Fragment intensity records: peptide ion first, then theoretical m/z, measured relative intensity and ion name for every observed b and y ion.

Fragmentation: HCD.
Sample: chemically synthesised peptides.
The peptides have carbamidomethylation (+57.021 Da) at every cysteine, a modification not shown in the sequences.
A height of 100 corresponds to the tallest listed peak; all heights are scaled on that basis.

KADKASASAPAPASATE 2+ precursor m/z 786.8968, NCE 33
(148.060 : 13) [y(1)]
(200.139 : 2) [b(2)]
(249.108 : 58) [y(2)]
(315.166 : 8) [b(3)]
(320.145 : 4) [y(3)]
(407.177 : 7) [y(4)]
(415.722 : 3) [b(9)^2]
(443.261 : 9) [b(4)]
(464.248 : 7) [b(10)^2]
(478.214 : 1) [y(5)]
(499.767 : 22) [b(11)^2]
(514.298 : 8) [b(5)]
(548.293 : 16) [b(12)^2]
(575.267 : 88) [y(6)]
(583.812 : 18) [b(13)^2]
(601.330 : 7) [b(6)]
(627.328 : 15) [b(14)^2]
(646.304 : 5) [y(7)]
(662.846 : 12) [b(15)^2]
(672.367 : 15) [b(7)]
(713.370 : 11) [b(16)^2]
(743.357 : 26) [y(8)]
(759.400 : 14) [b(8)]
(814.394 : 5) [y(9)]
(830.437 : 58) [b(9)]
(927.489 : 8) [b(10)]
(998.527 : 100) [b(11)]
(1095.579 : 2) [b(12)]
(1166.616 : 16) [b(13)]
(1253.648 : 5) [b(14)]
(1324.686 : 11) [b(15)]
(1444.691 : 2) [y(16)]

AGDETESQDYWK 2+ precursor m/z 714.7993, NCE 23
(129.066 : 12) [b(2)]
(147.113 : 36) [y(1)]
(244.093 : 50) [b(3)]
(333.192 : 44) [y(2)]
(373.135 : 42) [b(4)]
(474.183 : 29) [b(5)]
(496.255 : 22) [y(3)]
(528.735 : 3) [y(8)^2]
(593.257 : 7) [y(9)^2]
(603.226 : 20) [b(6)]
(611.282 : 31) [y(4)]
(650.770 : 14) [y(10)^2]
(679.281 : 13) [y(11)^2]
(690.258 : 7) [b(7)]
(739.341 : 26) [y(5)]
(818.316 : 7) [b(8)]
(826.373 : 100) [y(6)]
(933.343 : 8) [b(9)]
(955.416 : 81) [y(7)]
(1056.463 : 87) [y(8)]
(1096.406 : 9) [b(10)]
(1185.506 : 17) [y(9)]
(1282.486 : 7) [b(11)]
(1300.533 : 5) [y(10)]

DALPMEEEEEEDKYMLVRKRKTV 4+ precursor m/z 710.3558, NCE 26
(118.086 : 2) [y(1)]
(187.071 : 13) [b(2)]
(219.134 : 2) [y(2)]
(300.155 : 8) [b(3)]
(711.442 : 1) [y(11)^2]
(771.058 : 6) [y(18)^3]
(814.738 : 9) [y(19)^3]
(847.089 : 100) [y(20)^3]
(884.784 : 5) [y(21)^3]
(897.998 : 2) [y(14)^2]
(962.520 : 2) [y(15)^2]
(1027.041 : 2) [y(16)^2]
(1091.562 : 3) [y(17)^2]
(1156.083 : 4) [y(18)^2]
(1221.604 : 2) [y(19)^2]

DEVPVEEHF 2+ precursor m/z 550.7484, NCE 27
(166.086 : 1) [y(1)]
(245.077 : 87) [b(2)]
(303.145 : 7) [y(2)]
(344.145 : 11) [b(3)]
(379.179 : 37) [y(6)^2]
(428.714 : 8) [y(7)^2]
(432.188 : 3) [y(3)]
(441.198 : 1) [b(4)]
(561.230 : 6) [y(4)]
(660.299 : 4) [y(5)]
(757.352 : 100) [y(6)]
(856.420 : 9) [y(7)]

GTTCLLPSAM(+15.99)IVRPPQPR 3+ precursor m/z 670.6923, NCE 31
(159.076 : 1) [b(2)]
(175.119 : 2) [y(1)]
(272.172 : 1) [y(2)]
(420.155 : 1) [b(4)]
(533.239 : 2) [b(5)]
(594.336 : 4) [y(5)]
(634.351 : 1) [y(11)^2]
(682.877 : 100) [y(12)^2]
(739.419 : 37) [y(13)^2]
(795.961 : 19) [y(14)^2]
(875.976 : 11) [y(15)^2]
(926.500 : 3) [y(16)^2]

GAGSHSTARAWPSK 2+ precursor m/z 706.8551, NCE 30
(129.066 : 4) [b(2)]
(147.113 : 13) [y(1)]
(186.087 : 3) [b(3)]
(234.145 : 10) [y(2)]
(331.198 : 100) [y(3)]
(410.178 : 19) [b(5)]
(448.720 : 4) [b(10)^2]
(497.210 : 11) [b(6)]
(517.277 : 6) [y(4)]
(541.760 : 18) [b(11)^2]
(570.799 : 40) [y(10)^2]
(588.314 : 3) [y(5)]
(590.286 : 16) [b(12)^2]
(598.258 : 5) [b(7)]
(614.315 : 12) [y(11)^2]
(633.802 : 23) [b(13)^2]
(642.826 : 48) [y(12)^2]
(669.295 : 3) [b(8)]
(678.344 : 6) [y(13)^2]
(744.415 : 5) [y(6)]
(815.452 : 8) [y(7)]
(825.396 : 6) [b(9)]
(896.433 : 14) [b(10)]
(916.500 : 17) [y(8)]
(1003.532 : 45) [y(9)]
(1082.513 : 77) [b(11)]
(1140.591 : 9) [y(10)]

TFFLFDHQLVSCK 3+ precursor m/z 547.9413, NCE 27
(147.113 : 2) [y(1)]
(247.126 : 1) [y(4)^2]
(249.123 : 26) [b(2)]
(307.143 : 3) [y(2)]
(367.697 : 1) [y(6)^2]
(394.175 : 9) [y(3)]
(396.192 : 5) [b(3)]
(436.226 : 5) [y(7)^2]
(493.244 : 4) [y(4)]
(493.740 : 4) [y(8)^2]
(509.276 : 1) [b(4)]
(518.748 : 1) [b(8)^2]
(567.274 : 24) [y(9)^2]
(606.328 : 3) [y(5)]
(623.816 : 29) [y(10)^2]
(624.824 : 4) [b(10)^2]
(697.350 : 100) [y(11)^2]
(734.387 : 3) [y(6)]
(770.884 : 6) [y(12)^2]
(771.371 : 5) [b(6)]
(871.445 : 3) [y(7)]
(908.430 : 1) [b(7)]
(986.472 : 3) [y(8)]
(1036.489 : 1) [b(8)]
(1133.541 : 3) [y(9)]
(1149.573 : 1) [b(9)]
(1246.625 : 1) [y(10)]

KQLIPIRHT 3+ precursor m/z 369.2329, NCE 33
(120.066 : 9) [y(1)]
(129.066 : 2) [y(2)^2]
(257.124 : 7) [y(2)]
(257.161 : 6) [b(2)]
(312.185 : 26) [y(5)^2]
(370.245 : 27) [b(3)]
(413.226 : 15) [y(3)]
(425.269 : 2) [y(7)^2]
(483.329 : 6) [b(4)]
(526.310 : 17) [y(4)]
(623.362 : 100) [y(5)]
(736.446 : 10) [y(6)]
(849.531 : 2) [y(7)]

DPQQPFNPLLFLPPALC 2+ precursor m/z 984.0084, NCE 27
(179.048 : 10) [y(1)]
(292.133 : 4) [y(2)]
(460.222 : 4) [y(4)]
(469.204 : 3) [b(4)]
(557.275 : 100) [y(5)]
(670.359 : 7) [y(6)]
(827.368 : 5) [b(7)]
(1150.589 : 5) [b(10)]
(1297.658 : 9) [b(11)]
(1410.742 : 22) [b(12)]

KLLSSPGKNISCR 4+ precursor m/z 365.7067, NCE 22
(175.119 : 1) [y(1)]
(211.594 : 1) [y(3)^2]
(242.186 : 1) [b(2)]
(268.136 : 1) [y(4)^2]
(311.164 : 56) [y(8)^3]
(335.150 : 9) [y(2)]
(340.175 : 1) [y(9)^3]
(355.270 : 5) [b(3)]
(389.205 : 4) [y(6)^2]
(417.716 : 22) [y(7)^2]
(422.182 : 16) [y(3)]
(442.302 : 12) [b(4)]
(463.277 : 2) [b(9)^2]
(466.243 : 100) [y(8)^2]
(509.759 : 4) [y(9)^2]
(519.819 : 1) [b(10)^2]
(529.334 : 10) [b(5)]
(535.266 : 4) [y(4)]
(553.275 : 1) [y(10)^2]
(649.309 : 11) [y(5)]
(777.404 : 1) [y(6)]
(811.504 : 1) [b(8)]
(834.425 : 4) [y(7)]

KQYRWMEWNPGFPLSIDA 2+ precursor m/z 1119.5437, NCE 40
(205.082 : 81) [y(2)]
(257.161 : 13) [b(2)]
(318.166 : 10) [y(3)]
(405.198 : 16) [y(4)]
(420.224 : 11) [b(3)]
(518.282 : 8) [y(5)]
(576.325 : 56) [b(4)]
(615.335 : 84) [y(6)]
(661.809 : 50) [b(9)^2]
(710.335 : 18) [b(10)^2]
(738.846 : 21) [b(11)^2]
(762.403 : 20) [y(7)]
(762.405 : 20) [b(5)]
(812.380 : 15) [b(12)^2]
(893.445 : 18) [b(6)]
(916.477 : 9) [y(9)]
(1022.488 : 100) [b(7)]
(1208.567 : 25) [b(8)]
(1322.610 : 86) [b(9)]

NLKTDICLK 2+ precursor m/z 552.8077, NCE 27
(147.113 : 22) [y(1)]
(228.134 : 36) [b(2)]
(260.197 : 13) [y(2)]
(343.198 : 1) [b(6)^2]
(356.229 : 6) [b(3)]
(420.228 : 14) [y(3)]
(423.213 : 4) [b(7)^2]
(439.244 : 83) [y(7)^2]
(457.277 : 7) [b(4)]
(479.755 : 1) [b(8)^2]
(495.786 : 32) [y(8)^2]
(533.312 : 32) [y(4)]
(572.304 : 14) [b(5)]
(648.339 : 19) [y(5)]
(685.388 : 6) [b(6)]
(749.386 : 100) [y(6)]
(845.419 : 8) [b(7)]
(877.481 : 70) [y(7)]
(958.503 : 6) [b(8)]
(990.565 : 2) [y(8)]